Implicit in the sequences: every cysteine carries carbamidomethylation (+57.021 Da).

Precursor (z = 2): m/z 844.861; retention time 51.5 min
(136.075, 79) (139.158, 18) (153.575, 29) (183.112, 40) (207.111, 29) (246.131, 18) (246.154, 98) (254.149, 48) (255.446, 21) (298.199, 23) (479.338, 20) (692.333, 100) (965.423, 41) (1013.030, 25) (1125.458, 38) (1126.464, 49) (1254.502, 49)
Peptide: LSAYECGSEPFSDAR
Probability correct: 0.90
Elemental formula: C71H105N19O27S
Intensity explained: 75%
From protein: NADH-quinone oxidoreductase subunit A (nuoA, A0A0K2G7L9)
Residues: 48-62
Precursor neutral mass: 1687.707 Da
Annotation:
(136.075, 79) [immonium Y] (139.158, 18) [none] (153.575, 29) [none] (183.112, 40) [b(2)-H2O] (207.111, 29) [none] (246.131, 18) [none] (246.154, 98) [y(2)] (254.149, 48) [b(3)-H2O] (255.446, 21) [none] (298.199, 23) [none] (479.338, 20) [none] (692.333, 100) [y(6)] (965.423, 41) [y(9)] (1013.030, 25) [none] (1125.458, 38) [y(10)] (1126.464, 49) [y(10) isotope] (1254.502, 49) [y(11)]

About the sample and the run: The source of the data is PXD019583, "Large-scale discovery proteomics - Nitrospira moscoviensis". In terms of species, the sample is from Nitrospira moscoviensis. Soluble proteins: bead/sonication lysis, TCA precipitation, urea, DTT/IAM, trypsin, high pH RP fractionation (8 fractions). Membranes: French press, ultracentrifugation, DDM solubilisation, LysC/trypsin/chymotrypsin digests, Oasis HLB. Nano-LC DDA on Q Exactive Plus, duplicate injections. Experimental condition: run type: fraction series; strain: M-1; genome: NZ_CP011801.1; material: cells; medium: NOB mineral salts medium with nitrite; setting: membrane bioreactor, steady state; extract: soluble protein fraction, high pH reversed-phase fractionated; fraction: high pH fraction 8. The peptides result from digestion with trypsin.